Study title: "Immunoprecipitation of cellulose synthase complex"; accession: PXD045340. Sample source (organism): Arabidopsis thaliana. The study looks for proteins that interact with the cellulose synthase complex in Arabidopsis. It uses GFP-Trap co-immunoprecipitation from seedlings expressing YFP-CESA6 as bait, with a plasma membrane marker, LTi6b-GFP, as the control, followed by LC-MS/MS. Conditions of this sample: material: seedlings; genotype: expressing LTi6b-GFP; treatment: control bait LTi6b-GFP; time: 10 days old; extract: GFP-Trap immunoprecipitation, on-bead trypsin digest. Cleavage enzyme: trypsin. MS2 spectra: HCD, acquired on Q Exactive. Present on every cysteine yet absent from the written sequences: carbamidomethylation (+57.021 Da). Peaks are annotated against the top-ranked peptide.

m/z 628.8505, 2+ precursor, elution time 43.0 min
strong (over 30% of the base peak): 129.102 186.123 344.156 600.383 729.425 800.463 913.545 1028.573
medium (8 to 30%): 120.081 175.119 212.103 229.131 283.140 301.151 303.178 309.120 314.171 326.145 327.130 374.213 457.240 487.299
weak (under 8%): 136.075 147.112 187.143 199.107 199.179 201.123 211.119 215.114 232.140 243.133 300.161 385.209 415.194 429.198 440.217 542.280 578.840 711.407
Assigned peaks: 175.119 = y1+ +R, 232.140 = y2+ +G, 303.178 = y3+ +A, 374.213 = y4+ +A, 487.299 = y5+ +I, 600.383 = y6+ +L, 729.425 = y7+ +E, 800.463 = y8+ +A, 913.545 = y9+ +L, 1028.573 = y10+ +D, 578.840 = y11++ +K, 229.131 = b2+ +(carb)-GK, 344.156 = b3+ +D, 457.240 = b4+ +L, 215.114 = y2-NH3+, 211.119 = b2-H2O+, 212.103 = b2-NH3+, 326.145 = b3-H2O+, 327.130 = b3-NH3+, 440.217 = b4-NH3+, 243.133 = internal-EL, 314.171 = internal-LAE, 429.198 = internal-DLAE
Plausible peptides:
1. (carb)-GKDLAELIAAGR: strong
Theoretical neutral mass: 1255.6884 Da; Matched intensity: 70%; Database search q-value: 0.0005